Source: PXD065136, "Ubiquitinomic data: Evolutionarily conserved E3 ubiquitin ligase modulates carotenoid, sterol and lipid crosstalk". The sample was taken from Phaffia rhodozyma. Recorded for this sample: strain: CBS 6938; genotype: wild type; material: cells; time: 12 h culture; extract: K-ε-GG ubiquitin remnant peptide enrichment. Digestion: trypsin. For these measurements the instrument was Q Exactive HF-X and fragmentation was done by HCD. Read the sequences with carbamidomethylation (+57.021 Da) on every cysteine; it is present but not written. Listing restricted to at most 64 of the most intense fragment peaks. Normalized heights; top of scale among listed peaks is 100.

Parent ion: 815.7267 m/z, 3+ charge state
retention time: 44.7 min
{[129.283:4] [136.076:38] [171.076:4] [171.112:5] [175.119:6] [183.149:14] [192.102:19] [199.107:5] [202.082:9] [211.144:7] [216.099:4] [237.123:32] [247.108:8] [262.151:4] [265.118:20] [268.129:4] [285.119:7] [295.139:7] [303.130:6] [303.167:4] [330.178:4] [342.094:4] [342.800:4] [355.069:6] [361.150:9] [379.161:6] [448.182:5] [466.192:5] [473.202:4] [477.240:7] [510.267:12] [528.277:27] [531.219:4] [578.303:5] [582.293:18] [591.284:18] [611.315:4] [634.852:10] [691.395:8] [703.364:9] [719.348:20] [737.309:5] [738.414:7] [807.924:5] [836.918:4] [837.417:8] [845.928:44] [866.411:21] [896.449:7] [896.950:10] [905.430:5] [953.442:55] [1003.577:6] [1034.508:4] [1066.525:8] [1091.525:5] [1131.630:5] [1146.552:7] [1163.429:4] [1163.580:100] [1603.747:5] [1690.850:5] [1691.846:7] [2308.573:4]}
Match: YTNSTSTPTSK(gg)PISFQNTNSR
P(correct): 99%
Molecular formula: C102H161N31O39; Mass error: +0.6 ppm; Bonds covered: 15 of 20; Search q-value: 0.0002; Source protein: Uncharacterized protein (A0A0F7SMB3); Location: 60-80
Fragment matches:
175.119  y1
262.151  y2
477.240  y4
591.284  y5
719.348  y6
866.411  y7
953.442  y8
1066.525  y9
1163.580  y10
582.293  y10++
703.364  y11++
1690.850  y14
845.928  y14++
896.449  y15++
265.118  b2
379.161  b3
466.192  b4
1146.552  y10-NH3
836.918  y14-H2O++
837.417  y14-NH3++
247.108  b2-H2O
361.150  b3-H2O
448.182  b4-H2O
737.309  b7-H2O
237.123  a2
171.112  int(TP-CO)
183.149  int(PI-CO)
199.107  int(TP)
202.082  int(NS)
211.144  int(PI)
216.099  int(TN)
285.119  int(TNS-H2O)
303.130  int(TNS)
330.178  int(SK(gg))
528.277  int(PTSK(gg))
738.414  int(PTSK(gg)PI)
136.076  imm Y
896.950  y15++ isotope
1691.846  y14 isotope